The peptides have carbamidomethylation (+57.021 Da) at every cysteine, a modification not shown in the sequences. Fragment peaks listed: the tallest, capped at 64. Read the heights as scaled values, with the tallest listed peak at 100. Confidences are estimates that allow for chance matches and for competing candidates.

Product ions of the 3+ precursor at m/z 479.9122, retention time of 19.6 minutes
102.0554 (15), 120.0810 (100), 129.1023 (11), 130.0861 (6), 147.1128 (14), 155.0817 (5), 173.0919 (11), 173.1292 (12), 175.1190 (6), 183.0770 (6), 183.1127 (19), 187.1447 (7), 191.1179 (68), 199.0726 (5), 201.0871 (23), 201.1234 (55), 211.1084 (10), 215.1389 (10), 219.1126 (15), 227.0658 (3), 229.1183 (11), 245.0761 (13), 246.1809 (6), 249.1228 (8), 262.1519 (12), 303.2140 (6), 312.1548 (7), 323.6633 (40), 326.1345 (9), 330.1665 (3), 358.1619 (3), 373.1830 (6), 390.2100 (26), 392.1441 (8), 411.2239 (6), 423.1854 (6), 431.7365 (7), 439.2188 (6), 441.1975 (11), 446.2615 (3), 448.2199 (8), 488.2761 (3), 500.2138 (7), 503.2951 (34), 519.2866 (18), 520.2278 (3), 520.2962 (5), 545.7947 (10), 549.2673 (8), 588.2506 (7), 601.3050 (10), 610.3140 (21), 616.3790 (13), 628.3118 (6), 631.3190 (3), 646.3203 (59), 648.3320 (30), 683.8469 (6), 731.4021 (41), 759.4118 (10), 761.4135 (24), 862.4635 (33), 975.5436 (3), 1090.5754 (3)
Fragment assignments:
mz,ion
147.1128,y1+ +K
303.2140,y2+ +R
519.2866,y4+ +SE
648.3320,y5+ +E
761.4135,y6+ +L
862.4635,y7+ +T
431.7365,y7++
975.5436,y8+ +I
488.2761,y8++
1090.5754,y9+ +D
545.7947,y9++
610.3140,y10++ +E
683.8469,y11++ +F
219.1126,b2+ +AF
646.3203,b11++
129.1023,y1-H2O+
130.0861,y1-NH3+
601.3050,y10-H2O++
191.1179,a2+
187.1447,internal IT-CO
201.1234,internal DI-CO
215.1389,internal IT
227.0658,internal ED-H2O
229.1183,internal DI
245.0761,internal ED
312.1548,internal DIT-H2O
330.1665,internal DIT
358.1619,internal EDI
373.1830,internal SER
392.1441,internal FED
102.0554,immonium E
120.0810,immonium F
Likeliest peptide: AFEDITLESERK - 0.99
Elemental formula: C62H100N16O23
Share of listed intensity explained: 61%
Backbone bonds with an ion: 10 of 11
Protein: Pre-mRNA-processing factor 40 homolog A (PRPF40A, O75400)
Protein positions: 779-790
Precursor neutral mass: 1436.715 Da
Residues whose order the peaks leave open: S9-E10

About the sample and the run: The sample was obtained from Homo sapiens. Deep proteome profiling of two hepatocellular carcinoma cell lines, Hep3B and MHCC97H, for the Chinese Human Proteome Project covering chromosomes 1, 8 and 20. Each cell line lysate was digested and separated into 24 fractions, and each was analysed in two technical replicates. Conditions of this sample: run type: fraction series; strain: Hep3B; material: cells; health: hepatocellular carcinoma; method: Q Exactive, data-dependent LC-MS/MS; fraction: fraction 22. Acquired with HCD fragmentation.